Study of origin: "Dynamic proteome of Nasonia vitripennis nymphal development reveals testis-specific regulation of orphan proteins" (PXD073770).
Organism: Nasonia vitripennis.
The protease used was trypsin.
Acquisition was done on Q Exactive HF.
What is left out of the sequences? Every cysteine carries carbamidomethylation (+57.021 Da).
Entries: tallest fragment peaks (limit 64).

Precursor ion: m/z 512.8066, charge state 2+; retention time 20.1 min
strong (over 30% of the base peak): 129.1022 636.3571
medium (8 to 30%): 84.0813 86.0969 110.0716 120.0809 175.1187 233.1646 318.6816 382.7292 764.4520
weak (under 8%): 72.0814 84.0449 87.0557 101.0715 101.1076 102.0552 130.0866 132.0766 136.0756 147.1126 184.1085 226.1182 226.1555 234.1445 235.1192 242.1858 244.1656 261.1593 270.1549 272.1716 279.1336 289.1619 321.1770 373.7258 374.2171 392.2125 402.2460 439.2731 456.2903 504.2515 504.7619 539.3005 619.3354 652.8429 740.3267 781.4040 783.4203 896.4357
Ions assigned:
y1 175.1187
y2 289.1619
y3 402.2460
y4 539.3005
y4 2+ 270.1549
y5 636.3571
y5 2+ 318.6816
y6 764.4520
y6 2+ 382.7292
y7 2+ 439.2731
b2 261.1593
y5-NH3 619.3354
y6-NH3 2+ 374.2171
a2 233.1646
internal KP 226.1555
internal PH 235.1192
internal LK 242.1858
immonium K-NH3 84.0813
immonium L/I 86.0969
immonium N 87.0557
immonium K 101.1076
immonium H 110.0716
immonium F 120.0809
Top hit: FLKPHINR [confident]
Formula: C48H77N15O10
Calculated mass: 1023.5978 Da
Intensity explained: 61%
Cleavages seen: 7 of 7
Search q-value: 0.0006
Measured neutral mass: 1023.599 Da
Order not shown by the fragments: none
Likely co-fragmented peptide: KDEIFASSK, charge 2, m/z 512.77; its peaks: y1 147.1126, y2 234.1445, y3 321.1770, y4 392.2125, y7 781.4040, y8 896.4357